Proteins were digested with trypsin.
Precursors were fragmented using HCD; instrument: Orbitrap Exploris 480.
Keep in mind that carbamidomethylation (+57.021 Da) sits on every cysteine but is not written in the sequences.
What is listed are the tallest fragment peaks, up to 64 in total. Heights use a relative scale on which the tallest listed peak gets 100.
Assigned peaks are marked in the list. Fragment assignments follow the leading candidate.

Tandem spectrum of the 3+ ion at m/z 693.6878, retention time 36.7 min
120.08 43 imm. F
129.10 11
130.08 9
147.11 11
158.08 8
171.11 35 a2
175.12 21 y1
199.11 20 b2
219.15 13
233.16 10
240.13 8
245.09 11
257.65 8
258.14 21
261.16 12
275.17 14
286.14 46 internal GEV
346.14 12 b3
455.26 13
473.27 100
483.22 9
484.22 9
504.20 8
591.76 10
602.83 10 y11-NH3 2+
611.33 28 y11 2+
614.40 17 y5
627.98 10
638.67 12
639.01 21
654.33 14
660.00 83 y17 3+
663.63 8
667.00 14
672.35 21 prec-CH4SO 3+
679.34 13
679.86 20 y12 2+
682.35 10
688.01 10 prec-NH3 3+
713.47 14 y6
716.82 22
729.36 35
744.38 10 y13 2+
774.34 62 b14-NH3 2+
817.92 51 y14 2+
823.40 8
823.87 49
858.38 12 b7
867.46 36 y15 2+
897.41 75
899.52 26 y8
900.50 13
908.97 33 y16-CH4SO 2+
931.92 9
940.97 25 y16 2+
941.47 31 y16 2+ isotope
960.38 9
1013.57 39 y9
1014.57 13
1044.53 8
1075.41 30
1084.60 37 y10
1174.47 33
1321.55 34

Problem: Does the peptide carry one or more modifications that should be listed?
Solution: Yes, namely oxidation on M3.

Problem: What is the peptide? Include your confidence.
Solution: TPM[+15.9949]VFEHHANGEVVNLIR (confident)